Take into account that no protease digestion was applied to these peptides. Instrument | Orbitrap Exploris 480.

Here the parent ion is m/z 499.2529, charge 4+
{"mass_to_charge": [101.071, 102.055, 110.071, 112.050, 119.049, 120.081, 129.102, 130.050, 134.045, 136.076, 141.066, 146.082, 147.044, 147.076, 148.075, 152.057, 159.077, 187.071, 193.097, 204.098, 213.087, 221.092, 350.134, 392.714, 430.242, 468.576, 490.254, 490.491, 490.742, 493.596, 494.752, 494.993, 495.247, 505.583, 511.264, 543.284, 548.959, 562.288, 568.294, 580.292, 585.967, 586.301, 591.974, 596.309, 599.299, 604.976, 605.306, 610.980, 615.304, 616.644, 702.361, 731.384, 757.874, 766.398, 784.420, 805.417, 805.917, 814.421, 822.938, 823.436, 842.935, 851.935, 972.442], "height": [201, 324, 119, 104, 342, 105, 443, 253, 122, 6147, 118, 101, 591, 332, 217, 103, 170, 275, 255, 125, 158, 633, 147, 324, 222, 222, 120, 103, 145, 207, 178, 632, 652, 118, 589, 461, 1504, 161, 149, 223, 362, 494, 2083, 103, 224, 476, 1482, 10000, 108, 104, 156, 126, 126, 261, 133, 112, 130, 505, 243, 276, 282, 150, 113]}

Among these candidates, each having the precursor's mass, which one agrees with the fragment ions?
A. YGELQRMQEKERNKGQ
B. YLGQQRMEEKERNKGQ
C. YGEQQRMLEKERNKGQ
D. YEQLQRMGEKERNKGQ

A, namely YGELQRMQEKERNKGQ. Matched b and y fragment ions: 15 for A, 6 for B, 11 for C and 6 for D.

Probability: 0.99
Explained peaks:
101.071,imm(Q)
102.055,imm(E)
130.050,y1-NH3
136.076,imm(Y)
147.076,y1
187.071,y2-NH3
193.097,a2
204.098,y2
221.092,b2
350.134,b3
430.242,y7²⁺
468.576,y11³⁺
494.752,parent-H2O⁴⁺
494.993,parent-NH3⁴⁺
495.247,parent-NH3⁴⁺ isotope
511.264,y12³⁺
548.959,y13³⁺
591.974,y14³⁺
610.980,y15³⁺
615.304,y10-H2O²⁺
616.644,b15³⁺
702.361,y11²⁺
731.384,y6
757.874,y12-NH3²⁺
766.398,y12²⁺
814.421,y13-NH3²⁺
822.938,y13²⁺
823.436,y13²⁺ isotope